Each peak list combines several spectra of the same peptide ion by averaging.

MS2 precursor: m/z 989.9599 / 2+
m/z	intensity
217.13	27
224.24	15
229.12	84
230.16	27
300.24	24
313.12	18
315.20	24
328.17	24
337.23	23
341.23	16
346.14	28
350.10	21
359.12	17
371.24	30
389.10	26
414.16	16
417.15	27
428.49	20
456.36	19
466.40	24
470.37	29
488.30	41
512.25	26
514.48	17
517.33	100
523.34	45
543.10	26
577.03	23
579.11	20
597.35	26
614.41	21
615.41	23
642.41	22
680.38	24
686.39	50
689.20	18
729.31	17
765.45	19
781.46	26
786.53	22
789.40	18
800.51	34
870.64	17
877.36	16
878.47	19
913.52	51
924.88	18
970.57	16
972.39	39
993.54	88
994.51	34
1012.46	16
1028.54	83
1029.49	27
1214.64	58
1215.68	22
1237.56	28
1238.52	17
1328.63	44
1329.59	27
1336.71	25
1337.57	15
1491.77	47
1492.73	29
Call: AASEEYNWDL[Label:13C(6)]NYGEIAK
Estimated probability: 99%
Modified residues: a heavy SILAC label on L10; Elemental formula: C82[13C]6H125N21O31; Calculated mass: 1977.9052 Da; Explained intensity: 33%; From protein: 6-phosphogluconate dehydrogenase, decarboxylating (gnd, P00350); Protein positions: 342-358; Residues the ladder does not order: A1-S3, L10-N11, G13-K17
Identified fragments: 230.16 = b3 | 341.23 = b4-H2O | 359.12 = b4 | 488.30 = b5 | 517.33 = y5 | 680.38 = y6 | 765.45 = b7 | 913.52 = y8 | 1028.54 = y9 | 1029.49 = y9 isotope | 1214.64 = y10 | 1215.68 = y10 isotope | 1328.63 = y11 | 1329.59 = y11 isotope | 1491.77 = y12 | 1492.73 = y12 isotope

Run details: Sample: Escherichia coli. Ion dissociation was performed by HCD. Fragment tolerance: 0.5 m/z.